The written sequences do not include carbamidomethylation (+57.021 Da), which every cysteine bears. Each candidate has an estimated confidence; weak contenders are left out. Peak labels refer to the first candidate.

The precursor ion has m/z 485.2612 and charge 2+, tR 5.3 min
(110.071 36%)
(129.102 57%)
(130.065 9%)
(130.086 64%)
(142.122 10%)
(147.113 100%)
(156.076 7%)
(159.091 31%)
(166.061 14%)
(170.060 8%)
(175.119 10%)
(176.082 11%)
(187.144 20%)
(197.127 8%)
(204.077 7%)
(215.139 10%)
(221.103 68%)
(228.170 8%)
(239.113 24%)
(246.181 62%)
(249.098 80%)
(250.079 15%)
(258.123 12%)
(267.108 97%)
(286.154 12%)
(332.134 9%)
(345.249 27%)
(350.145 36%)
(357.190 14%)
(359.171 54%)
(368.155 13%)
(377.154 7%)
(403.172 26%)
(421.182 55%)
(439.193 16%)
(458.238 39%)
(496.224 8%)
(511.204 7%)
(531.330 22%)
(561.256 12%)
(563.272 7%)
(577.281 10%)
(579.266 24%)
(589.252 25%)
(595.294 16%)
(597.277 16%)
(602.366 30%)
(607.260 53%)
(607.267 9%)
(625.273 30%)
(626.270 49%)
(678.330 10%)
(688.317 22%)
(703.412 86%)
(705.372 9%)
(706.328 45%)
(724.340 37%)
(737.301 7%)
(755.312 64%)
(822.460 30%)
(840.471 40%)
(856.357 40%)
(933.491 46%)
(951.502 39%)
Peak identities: 110.071 is H immonium, 129.102 is y1-H2O, 130.086 is y1-NH3, 147.113 is y1, 159.091 is W immonium, 228.170 is y2-H2O, 239.113 is a2, 246.181 is y2, 249.098 is b2-H2O, 258.123 is internal-AW, 267.108 is b2, 286.154 is internal-WV, 345.249 is y3, 350.145 is b3-H2O, 357.190 is internal-AWV, 359.171 is internal-TAW, 368.155 is b3, 421.182 is b4-H2O, 439.193 is b4, 458.238 is internal-TAWV, 531.330 is y4, 597.277 is a5, 602.366 is y5, 607.260 is b5-H2O, 625.273 is b5, 703.412 is y6, 706.328 is b6-H2O, 724.340 is b6, 822.460 is y7-H2O, 840.471 is y7
Possible sequences:
#1 EHTAWVVK: 99%
Molecular formula: C45H68N12O12 | Explained intensity: 66% | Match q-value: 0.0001 | Precursor neutral mass: 968.508 Da | Residues whose order the peaks leave open: none

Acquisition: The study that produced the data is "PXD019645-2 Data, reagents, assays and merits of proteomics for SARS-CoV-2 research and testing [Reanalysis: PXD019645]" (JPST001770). Protein digestion was performed with trypsin. The spectra were recorded on Orbitrap Fusion Lumos.